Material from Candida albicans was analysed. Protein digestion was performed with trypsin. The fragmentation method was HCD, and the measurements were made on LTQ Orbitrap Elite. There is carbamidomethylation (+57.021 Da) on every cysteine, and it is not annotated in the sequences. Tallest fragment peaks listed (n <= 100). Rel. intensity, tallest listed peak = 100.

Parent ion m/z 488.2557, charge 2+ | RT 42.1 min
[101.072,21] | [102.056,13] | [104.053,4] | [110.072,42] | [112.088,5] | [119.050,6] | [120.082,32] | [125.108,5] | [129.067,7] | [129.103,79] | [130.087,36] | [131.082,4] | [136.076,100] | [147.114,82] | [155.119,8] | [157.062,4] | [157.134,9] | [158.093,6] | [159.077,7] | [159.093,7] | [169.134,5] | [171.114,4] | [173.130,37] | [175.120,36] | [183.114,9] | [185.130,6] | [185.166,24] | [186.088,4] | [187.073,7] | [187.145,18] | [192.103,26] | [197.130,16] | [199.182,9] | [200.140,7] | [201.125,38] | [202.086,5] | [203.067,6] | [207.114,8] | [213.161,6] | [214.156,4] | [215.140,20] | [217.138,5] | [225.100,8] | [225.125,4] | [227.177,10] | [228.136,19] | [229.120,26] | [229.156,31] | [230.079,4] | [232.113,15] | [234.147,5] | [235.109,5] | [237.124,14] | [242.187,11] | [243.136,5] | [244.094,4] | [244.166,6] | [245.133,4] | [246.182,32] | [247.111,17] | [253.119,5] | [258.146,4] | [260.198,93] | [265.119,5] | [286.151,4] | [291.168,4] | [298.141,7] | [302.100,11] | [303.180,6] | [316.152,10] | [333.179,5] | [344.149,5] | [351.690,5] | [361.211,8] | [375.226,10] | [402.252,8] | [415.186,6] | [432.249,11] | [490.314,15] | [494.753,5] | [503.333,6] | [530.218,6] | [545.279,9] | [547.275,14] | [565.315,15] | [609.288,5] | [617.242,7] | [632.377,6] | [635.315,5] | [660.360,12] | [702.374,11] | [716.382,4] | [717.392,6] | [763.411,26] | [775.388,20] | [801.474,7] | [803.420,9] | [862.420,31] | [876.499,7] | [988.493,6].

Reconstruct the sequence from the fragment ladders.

With m/z 488.2557 and charge 2+, the precursor has a neutral mass of 974.497 Da.

In the y series, reading runs from the C-terminus and begins at water plus a proton (19.018):
y1 147.114: +128.096 = K
y2 246.182: +99.068 = V
y3 361.211: +115.029 = D
y4 432.249: +71.038 = A
y5 547.275: +115.026 = D
y6 660.360: +113.085 = L/I
y7 775.388: +115.028 = D
y8 862.420: +87.032 = S
Taking the last y ion from MH+ leaves 113.08 = L/I

The b series is read from the N-terminus and starts from a proton (1.007):
b2 201.125: +200.118 = possibly L/I + S, or T + V
b3 316.152: +115.027 = D

The peptide that matches is LSDIDADVK, with a calculated mass of 974.492 Da. These steps cannot tell L from I.

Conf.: high
Fragment assignments:
m/z 147.114: y1
m/z 246.182: y2
m/z 361.211: y3
m/z 432.249: y4
m/z 547.275: y5
m/z 660.360: y6
m/z 775.388: y7
m/z 862.420: y8
m/z 201.125: b2
m/z 316.152: b3
m/z 129.103: y1-H2O
m/z 130.087: y1-NH3
m/z 229.156: y2-NH3
m/z 183.114: b2-H2O
m/z 298.141: b3-H2O
m/z 173.130: a2
m/z 302.100: int(DAD)
m/z 344.149: int(DID)
m/z 415.186: int(DIDA)